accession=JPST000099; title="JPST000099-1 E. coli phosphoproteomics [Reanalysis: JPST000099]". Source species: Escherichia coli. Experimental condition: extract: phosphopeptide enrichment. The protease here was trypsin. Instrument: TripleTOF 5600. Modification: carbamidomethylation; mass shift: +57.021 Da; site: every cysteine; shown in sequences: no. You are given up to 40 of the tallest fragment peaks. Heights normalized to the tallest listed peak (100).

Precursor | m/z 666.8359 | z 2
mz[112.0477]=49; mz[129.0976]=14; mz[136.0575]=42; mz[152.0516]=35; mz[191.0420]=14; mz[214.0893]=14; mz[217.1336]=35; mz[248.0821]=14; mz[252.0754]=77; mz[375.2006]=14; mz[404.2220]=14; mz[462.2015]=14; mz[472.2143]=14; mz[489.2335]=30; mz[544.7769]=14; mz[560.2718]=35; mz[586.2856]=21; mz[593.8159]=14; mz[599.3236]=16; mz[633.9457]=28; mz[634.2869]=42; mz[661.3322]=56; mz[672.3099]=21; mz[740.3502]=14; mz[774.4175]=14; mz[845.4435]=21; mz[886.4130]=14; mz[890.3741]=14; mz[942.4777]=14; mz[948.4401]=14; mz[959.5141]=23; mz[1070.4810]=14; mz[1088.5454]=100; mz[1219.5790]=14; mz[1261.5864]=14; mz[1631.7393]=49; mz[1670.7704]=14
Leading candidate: IMENALTANNNK, firm
PTMs: none | Error: +5.2 ppm | Share of listed intensity explained: 40% | Backbone bonds with an ion: 9 of 11 | Source protein: D-xylose-binding periplasmic protein (xylF, P37387) | Taxon: Escherichia coli | Precursor neutral mass: 1331.657 Da
Matched peaks:
375.2006,y3
489.2335,y4
560.2718,y5
661.3322,y6
774.4175,y7
845.4435,y8
959.5141,y9
1088.5454,y10
544.7769,y10++
1219.5790,y11
472.2143,y4-NH3
942.4777,y9-NH3
217.1336,a2